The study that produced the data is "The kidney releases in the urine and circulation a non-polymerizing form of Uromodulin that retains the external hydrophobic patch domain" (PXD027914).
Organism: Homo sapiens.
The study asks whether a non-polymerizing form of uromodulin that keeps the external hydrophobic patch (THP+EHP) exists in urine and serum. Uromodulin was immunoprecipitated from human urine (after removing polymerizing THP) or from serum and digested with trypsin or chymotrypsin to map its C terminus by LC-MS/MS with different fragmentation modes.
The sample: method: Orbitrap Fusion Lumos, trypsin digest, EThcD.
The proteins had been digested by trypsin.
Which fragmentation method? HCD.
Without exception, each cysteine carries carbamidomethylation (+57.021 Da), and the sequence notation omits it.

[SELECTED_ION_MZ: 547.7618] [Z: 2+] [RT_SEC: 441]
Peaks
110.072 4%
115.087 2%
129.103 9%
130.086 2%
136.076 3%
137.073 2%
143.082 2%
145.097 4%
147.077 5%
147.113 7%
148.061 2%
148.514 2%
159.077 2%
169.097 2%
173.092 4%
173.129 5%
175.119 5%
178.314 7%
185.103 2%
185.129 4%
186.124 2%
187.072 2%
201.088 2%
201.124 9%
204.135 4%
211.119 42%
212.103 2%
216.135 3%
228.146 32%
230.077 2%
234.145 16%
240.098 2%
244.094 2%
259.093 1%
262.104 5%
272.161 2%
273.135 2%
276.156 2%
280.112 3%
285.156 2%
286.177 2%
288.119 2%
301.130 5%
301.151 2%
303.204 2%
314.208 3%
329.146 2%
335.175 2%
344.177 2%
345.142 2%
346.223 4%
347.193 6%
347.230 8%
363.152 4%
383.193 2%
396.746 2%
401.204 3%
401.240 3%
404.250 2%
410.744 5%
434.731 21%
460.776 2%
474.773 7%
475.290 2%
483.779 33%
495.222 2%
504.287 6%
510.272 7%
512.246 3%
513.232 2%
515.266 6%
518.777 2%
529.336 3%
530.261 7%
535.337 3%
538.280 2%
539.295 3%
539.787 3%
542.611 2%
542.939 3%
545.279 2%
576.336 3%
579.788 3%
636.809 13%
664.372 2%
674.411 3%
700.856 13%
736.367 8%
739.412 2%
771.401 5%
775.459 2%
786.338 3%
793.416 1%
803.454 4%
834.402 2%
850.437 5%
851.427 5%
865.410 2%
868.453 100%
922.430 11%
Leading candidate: ATGECTATVGK (90%)
Modifications: only the fixed ones | Chemical formula: C43H75N13O18S | Theoretical neutral mass: 1093.5074 Da | Share of listed intensity explained: 12% | Order taken from the database: none
Ions assigned: 129.103 = y1-H2O | 130.086 = y1-NH3 | 145.097 = a2 | 147.113 = y1 | 173.092 = b2 | 186.124 = y2-H2O | 204.135 = y2 | 212.103 = b3-H2O | 286.177 = y3-NH3 | 303.204 = y3 | 404.250 = y4 | 475.290 = y5 | 512.246 = y10^2 | 576.336 = y6 | 736.367 = y7 | 865.410 = y8 | 922.430 = y9